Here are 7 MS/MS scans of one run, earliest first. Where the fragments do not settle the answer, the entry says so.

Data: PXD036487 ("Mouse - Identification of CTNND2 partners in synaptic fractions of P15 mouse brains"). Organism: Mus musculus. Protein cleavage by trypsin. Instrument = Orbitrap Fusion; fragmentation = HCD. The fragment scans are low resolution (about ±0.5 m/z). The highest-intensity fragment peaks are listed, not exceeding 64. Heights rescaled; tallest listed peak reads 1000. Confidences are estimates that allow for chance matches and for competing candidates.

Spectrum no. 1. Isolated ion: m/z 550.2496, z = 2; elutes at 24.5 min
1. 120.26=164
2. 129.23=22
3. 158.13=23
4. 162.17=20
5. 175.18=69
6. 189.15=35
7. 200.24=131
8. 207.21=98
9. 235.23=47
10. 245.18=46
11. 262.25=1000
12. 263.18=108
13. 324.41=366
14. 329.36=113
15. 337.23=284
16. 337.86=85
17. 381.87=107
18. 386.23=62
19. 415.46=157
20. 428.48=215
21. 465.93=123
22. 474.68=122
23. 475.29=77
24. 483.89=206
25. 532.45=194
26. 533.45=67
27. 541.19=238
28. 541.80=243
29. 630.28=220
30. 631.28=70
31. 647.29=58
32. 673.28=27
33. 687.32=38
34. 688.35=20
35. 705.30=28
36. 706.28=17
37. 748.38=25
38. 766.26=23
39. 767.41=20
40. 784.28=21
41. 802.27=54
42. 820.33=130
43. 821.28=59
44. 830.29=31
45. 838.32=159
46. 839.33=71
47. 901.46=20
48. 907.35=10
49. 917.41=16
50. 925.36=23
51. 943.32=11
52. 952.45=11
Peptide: ACSVFQMADK
Conf.: low, 40%
Matched peaks:
| m/z | ion |
|---|---|
| 262.25 | y2 or b3 |
| 541.19 | p-H2O 2+ |
| 120.26 | imm(F) |
| 838.32 | b8 or y7 |
| 820.33 | b8-H2O or y7-H2O |
| 175.18 | b2 |
| 129.23 | y1-H2O |

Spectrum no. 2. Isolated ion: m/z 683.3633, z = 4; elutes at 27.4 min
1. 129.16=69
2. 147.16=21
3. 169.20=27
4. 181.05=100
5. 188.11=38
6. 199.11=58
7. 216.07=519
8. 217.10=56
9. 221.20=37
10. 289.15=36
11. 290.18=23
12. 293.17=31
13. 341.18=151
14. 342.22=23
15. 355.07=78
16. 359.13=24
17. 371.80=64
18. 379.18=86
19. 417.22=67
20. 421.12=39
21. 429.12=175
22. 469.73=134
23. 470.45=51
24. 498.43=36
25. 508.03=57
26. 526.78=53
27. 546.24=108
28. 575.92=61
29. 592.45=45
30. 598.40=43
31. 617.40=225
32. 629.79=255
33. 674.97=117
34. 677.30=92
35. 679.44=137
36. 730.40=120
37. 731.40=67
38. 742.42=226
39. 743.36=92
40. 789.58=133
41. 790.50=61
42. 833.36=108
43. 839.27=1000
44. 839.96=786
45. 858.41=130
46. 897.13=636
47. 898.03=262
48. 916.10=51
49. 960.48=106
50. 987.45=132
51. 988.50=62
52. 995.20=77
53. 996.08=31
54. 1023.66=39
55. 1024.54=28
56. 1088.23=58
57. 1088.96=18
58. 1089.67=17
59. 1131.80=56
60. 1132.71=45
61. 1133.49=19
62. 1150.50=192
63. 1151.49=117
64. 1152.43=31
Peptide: SQPPRVPQASPRPYSSGPVGSEKPPK
Conf.: high, 90%
Elemental formula: C120H192N36O37
Calculated mass: 2729.4249 Da
Matched peaks:
| m/z | ion |
|---|---|
| 839.27 | y24 3+ |
| 897.13 | b17 2+ |
| 216.07 | b2 |
| 742.42 | y7 |
| 341.18 | y3 |
| 469.73 | y9 2+ |
| 743.36 | y7 isotope |
| 995.20 | b19 2+ |
| 129.16 | y1-H2O |
| 371.80 | y7 2+ |
| 199.11 | b2-NH3 |
| 1131.80 | b22 2+ |
| 598.40 | y5 |
| 1023.66 | b20 2+ |
| 188.11 | a2 |
| 498.43 | y10 2+ |
| 147.16 | y1 |

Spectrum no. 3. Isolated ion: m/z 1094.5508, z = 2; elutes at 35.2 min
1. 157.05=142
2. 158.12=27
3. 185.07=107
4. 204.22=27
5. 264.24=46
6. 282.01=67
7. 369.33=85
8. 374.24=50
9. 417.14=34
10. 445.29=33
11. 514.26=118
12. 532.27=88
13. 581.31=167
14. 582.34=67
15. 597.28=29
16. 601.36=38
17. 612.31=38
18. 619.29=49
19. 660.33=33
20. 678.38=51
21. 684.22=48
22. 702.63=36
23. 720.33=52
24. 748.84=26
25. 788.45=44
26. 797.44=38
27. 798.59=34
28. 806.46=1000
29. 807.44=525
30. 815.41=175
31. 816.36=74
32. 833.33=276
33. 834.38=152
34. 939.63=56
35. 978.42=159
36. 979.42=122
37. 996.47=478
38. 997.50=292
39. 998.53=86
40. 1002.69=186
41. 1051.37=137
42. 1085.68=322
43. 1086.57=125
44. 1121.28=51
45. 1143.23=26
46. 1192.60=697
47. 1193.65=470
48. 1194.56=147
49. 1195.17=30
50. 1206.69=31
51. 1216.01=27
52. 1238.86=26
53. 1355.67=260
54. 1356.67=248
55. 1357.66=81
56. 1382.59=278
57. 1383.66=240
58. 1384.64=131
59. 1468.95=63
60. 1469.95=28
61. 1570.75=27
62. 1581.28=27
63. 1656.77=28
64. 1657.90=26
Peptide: SPPSYSTLYPSSDPKPSHLK
Conf.: very high, 99%
Elemental formula: C99H150N24O32
Calculated mass: 2187.0848 Da
Matched peaks:
| m/z | ion |
|---|---|
| 806.46 | y7 |
| 1192.60 | y11 |
| 807.44 | y7 isotope |
| 996.47 | b9 |
| 1193.65 | y11 isotope |
| 1085.68 | p-H2O 2+ |
| 997.50 | b9 isotope |
| 1382.59 | b13 |
| 833.33 | b8 |
| 1355.67 | y12 |
| 1356.67 | y12 isotope |
| 1383.66 | b13 isotope |
| 1002.69 | y18 2+ |
| 815.41 | b8-H2O |
| 581.31 | y5 |
| 978.42 | b9-H2O |
| 834.38 | b8 isotope |
| 157.05 | a2 |
| 1051.37 | y19 2+ |
| 979.42 | b9-H2O isotope |
| 514.26 | b5-H2O |
| 185.07 | b2 |
| 532.27 | b5 |
| 369.33 | b4 |
| 282.01 | b3 |
| 582.34 | y5 isotope |
| 720.33 | b7 |
| 678.38 | y12 2+ |
| 619.29 | b6 |
| 264.24 | b3-H2O |
| 788.45 | y7-H2O |
| 601.36 | b6-H2O |
| 1656.77 | y15 |
| 1657.90 | y15 isotope |

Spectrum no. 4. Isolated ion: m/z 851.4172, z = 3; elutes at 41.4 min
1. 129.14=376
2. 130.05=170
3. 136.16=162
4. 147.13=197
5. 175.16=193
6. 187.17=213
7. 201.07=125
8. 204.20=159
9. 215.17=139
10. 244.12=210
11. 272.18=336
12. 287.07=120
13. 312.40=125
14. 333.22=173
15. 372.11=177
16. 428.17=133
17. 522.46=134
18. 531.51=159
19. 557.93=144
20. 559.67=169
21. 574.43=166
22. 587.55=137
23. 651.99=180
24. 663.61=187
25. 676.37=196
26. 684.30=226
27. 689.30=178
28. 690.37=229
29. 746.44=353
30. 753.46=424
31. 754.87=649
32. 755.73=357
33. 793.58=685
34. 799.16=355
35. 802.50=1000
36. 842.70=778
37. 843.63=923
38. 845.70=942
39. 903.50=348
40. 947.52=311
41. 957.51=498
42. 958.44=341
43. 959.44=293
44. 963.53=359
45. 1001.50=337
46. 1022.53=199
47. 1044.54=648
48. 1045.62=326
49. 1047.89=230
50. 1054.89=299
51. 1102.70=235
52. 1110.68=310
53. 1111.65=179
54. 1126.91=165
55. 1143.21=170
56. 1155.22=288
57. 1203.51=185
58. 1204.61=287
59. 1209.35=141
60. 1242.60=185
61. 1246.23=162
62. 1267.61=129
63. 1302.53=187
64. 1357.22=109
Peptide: RQSSTADAPEAQHEPGITITEWK
Conf.: very high, 99%
Elemental formula: C109H170N32O39
Calculated mass: 2551.2303 Da
Matched peaks:
| m/z | ion |
|---|---|
| 845.70 | p-H2O 3+ |
| 754.87 | b14 2+ |
| 1044.54 | y9 |
| 129.14 | a1 or y1-H2O |
| 746.44 | b7 |
| 1045.62 | y9 isotope |
| 947.52 | y8 |
| 1110.68 | b21 2+ |
| 1047.89 | y19 2+ |
| 690.37 | b13 2+ |
| 147.13 | y1 |
| 676.37 | y5 |
| 1242.60 | b12 |
| 1203.51 | b22 2+ |
| 372.11 | b3 |
| 333.22 | y2 |
| 557.93 | b11 2+ |
| 587.55 | y10 2+ |
| 522.46 | b10 2+ |

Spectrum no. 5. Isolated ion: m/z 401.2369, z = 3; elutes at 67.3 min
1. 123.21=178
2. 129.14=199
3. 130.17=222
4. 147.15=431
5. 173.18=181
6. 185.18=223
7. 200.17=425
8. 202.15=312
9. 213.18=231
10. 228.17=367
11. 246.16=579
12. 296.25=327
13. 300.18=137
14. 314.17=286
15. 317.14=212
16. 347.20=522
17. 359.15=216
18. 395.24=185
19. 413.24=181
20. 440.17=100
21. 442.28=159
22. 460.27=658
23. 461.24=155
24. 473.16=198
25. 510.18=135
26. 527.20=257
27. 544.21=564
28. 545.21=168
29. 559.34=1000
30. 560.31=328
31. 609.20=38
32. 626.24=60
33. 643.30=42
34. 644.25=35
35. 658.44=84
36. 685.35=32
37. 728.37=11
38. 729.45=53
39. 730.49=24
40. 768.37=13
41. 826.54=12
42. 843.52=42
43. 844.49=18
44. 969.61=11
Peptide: NLMNAVVLTVK
Conf.: very high, 99%
Elemental formula: C53H96N14O15S
Calculated mass: 1200.6900 Da
Matched peaks:
| m/z | ion |
|---|---|
| 559.34 | y5 |
| 460.27 | y4 |
| 246.16 | y2 |
| 544.21 | b5 or y10 2+ |
| 347.20 | y3 |
| 147.15 | y1 |
| 200.17 | a2 |
| 228.17 | b2 or y2-H2O |
| 560.31 | y5 isotope |
| 527.20 | b5-NH3 |
| 359.15 | b3 |
| 129.14 | y1-H2O |
| 473.16 | b4 |
| 395.24 | p-H2O 3+ |
| 413.24 | y8-H2O 2+ |
| 442.28 | y4-H2O |
| 461.24 | y4 isotope |
| 658.44 | y6 |
| 626.24 | b6-NH3 |
| 729.45 | y7 |
| 643.30 | b6 |
| 843.52 | y8 |
| 730.49 | y7 isotope |
| 844.49 | y8 isotope |

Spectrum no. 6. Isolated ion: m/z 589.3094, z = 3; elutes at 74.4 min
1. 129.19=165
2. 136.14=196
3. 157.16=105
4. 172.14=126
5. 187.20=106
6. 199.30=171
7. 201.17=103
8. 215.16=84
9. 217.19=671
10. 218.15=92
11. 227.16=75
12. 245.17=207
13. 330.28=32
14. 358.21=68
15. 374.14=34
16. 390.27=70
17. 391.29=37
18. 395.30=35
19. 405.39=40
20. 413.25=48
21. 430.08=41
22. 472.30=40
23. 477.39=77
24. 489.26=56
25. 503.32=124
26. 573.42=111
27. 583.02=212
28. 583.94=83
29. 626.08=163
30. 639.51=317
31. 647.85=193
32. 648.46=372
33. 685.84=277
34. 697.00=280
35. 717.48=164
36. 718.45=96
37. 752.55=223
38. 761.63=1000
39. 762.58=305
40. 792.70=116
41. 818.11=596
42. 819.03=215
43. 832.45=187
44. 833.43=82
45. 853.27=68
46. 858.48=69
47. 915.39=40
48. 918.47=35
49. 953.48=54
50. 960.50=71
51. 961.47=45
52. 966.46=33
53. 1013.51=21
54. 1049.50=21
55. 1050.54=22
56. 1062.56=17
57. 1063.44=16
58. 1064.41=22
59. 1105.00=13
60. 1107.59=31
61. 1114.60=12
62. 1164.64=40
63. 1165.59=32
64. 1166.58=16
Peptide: MLEDLGFKDLTLQSR
Conf.: very high, 99%
Elemental formula: C77H128N20O25S
Calculated mass: 1764.9080 Da
Matched peaks:
| m/z | ion |
|---|---|
| 761.63 | y13 2+ |
| 217.19 | a2 |
| 818.11 | y14 2+ |
| 639.51 | y11 2+ |
| 697.00 | y12 2+ |
| 583.02 | y10 2+ |
| 832.45 | y7 |
| 717.48 | y6 |
| 503.32 | y4 |
| 157.16 | y1-H2O |
| 718.45 | y6 isotope |
| 833.43 | y7 isotope |
| 227.16 | b2-H2O |
| 960.50 | y8 |
| 390.27 | y3 |
| 489.26 | b4 |
| 961.47 | y8 isotope |
| 1164.64 | y10 |
| 374.14 | b3 |
| 1165.59 | y10 isotope |
| 1107.59 | y9 |
| 1049.50 | b9 |

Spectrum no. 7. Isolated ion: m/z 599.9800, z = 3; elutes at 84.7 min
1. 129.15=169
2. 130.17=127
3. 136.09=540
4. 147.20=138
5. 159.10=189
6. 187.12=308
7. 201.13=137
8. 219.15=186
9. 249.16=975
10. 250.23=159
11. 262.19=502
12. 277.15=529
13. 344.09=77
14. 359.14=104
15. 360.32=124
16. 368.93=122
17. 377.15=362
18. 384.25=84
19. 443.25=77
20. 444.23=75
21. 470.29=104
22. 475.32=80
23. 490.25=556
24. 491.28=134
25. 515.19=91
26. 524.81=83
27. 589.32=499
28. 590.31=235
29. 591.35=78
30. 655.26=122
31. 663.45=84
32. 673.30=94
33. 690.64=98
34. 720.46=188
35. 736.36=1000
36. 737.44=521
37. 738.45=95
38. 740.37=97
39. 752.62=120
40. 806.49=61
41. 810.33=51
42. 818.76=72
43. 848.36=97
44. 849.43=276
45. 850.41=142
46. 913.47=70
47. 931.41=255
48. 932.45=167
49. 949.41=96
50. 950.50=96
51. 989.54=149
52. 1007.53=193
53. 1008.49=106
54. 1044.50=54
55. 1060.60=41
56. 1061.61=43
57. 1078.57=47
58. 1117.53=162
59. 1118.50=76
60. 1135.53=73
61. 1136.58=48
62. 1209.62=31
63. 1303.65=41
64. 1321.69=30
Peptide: YILSGEGAGTIFVIDDK
Conf.: very high, 99%
Elemental formula: C82H128N18O27
Calculated mass: 1796.9196 Da
Matched peaks:
| m/z | ion |
|---|---|
| 736.36 | y6 |
| 249.16 | a2 |
| 490.25 | y4 |
| 136.09 | imm(Y) |
| 277.15 | b2 |
| 737.44 | y6 isotope |
| 262.19 | y2 |
| 589.32 | y5 |
| 377.15 | y3 |
| 849.43 | y7 |
| 931.41 | b10-H2O |
| 590.31 | y5 isotope |
| 1007.53 | y9 |
| 720.46 | b7 |
| 129.15 | y1-H2O |
| 932.45 | b10-H2O isotope |
| 989.54 | y9-H2O |
| 850.41 | y7 isotope |
| 147.20 | y1 |
| 491.28 | y4 isotope |
| 655.26 | b13 2+ |
| 368.93 | y6 2+ |
| 752.62 | y15-H2O 2+ |
| 1008.49 | y9 isotope |
| 359.14 | y3-H2O |
| 848.36 | b9 |
| 949.41 | b10 |
| 663.45 | b6 |
| 475.32 | b10 2+ |
| 1135.53 | y11 |
| 1044.50 | b11-H2O |
| 1136.58 | y11 isotope |
| 1078.57 | y10 |
| 1061.61 | y10-NH3 |
| 1060.60 | y10-H2O |
| 1303.65 | y13-H2O |
| 1209.62 | b12 |
| 1321.69 | y13 |